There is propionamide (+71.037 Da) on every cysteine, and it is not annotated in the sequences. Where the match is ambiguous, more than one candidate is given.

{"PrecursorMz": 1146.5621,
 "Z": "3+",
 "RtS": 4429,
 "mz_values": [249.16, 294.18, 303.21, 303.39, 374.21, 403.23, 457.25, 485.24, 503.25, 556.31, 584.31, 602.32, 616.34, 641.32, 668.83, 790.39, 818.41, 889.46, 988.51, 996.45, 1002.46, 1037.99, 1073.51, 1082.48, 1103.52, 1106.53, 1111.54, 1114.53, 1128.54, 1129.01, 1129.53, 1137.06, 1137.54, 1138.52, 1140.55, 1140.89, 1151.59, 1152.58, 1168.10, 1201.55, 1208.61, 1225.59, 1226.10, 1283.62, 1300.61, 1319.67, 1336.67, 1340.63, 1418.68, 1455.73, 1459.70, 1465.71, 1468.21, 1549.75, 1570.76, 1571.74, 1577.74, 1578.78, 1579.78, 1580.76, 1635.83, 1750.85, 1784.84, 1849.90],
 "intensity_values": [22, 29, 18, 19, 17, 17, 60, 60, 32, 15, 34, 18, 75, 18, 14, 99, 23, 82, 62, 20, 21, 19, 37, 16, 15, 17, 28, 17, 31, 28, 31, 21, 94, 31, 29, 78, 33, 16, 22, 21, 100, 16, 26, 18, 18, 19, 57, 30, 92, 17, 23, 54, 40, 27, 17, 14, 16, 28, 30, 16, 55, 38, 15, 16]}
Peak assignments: y(10) = 1208.61, y(6) = 790.39, y(26)(2+) = 1418.68, y(7) = 889.46, precursor-17(3+) = 1140.89, y(5) = 616.34, y(8) = 988.51, b(4)-18 = 485.24, y(11) = 1336.67, y(14) = 1635.83, y(12) = 1465.71, y(27)(2+) = 1468.21, y(15) = 1750.85, b(5)-18 = 584.31, y(9) = 1151.59, b(4) = 503.25, y(24)(2+) = 1340.63, y(13)+i = 1579.78, precursor-18(3+) = 1140.55, y(13) = 1578.78, y(28)(2+) = 1549.75, b(23)(2+)+i = 1226.10, y(14)(2+) = 818.41, y(27)-17(2+) = 1459.70, y(21)(2+) = 1168.10, b(6)-18 = 641.32, b(5) = 602.32, y(2) = 303.21, b(15)-18 = 1570.76, internal PLY = 374.21, b(21)-18(2+) = 1106.53, y(16) = 1849.90, b(23)(2+) = 1225.59, b(17)-18 = 1784.84, y(11)(2+) = 668.83, b(15)-17 = 1571.74
Candidate peptides:
  EPLYVGVDDDKANATVDGLEQGYVVCPSEKR: 0.99
Elemental formula: C148H233N39O53S; Intensity explained: 66%; Backbone bonds with an ion: 18 of 30; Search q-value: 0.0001; Protein: ATP-dependent RNA helicase DDX18 (DDX18, Q9NVP1); Location: 382-412; Species: Homo sapiens; Precursor neutral mass: 3436.664 Da; Residues whose order the peaks leave open: E1-L3, G6-V7, K11-T15, P27-E29, K30-R31

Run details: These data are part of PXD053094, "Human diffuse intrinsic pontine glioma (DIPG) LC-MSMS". Derived from Homo sapiens. Conditions of this sample: material: anti-Flag immunoprecipitate from whole-cell lysate; extract: Flag affinity pull-down, SDS-PAGE gel bands. Protein cleavage by trypsin. MS2 spectra: HCD, acquired on Q Exactive HF.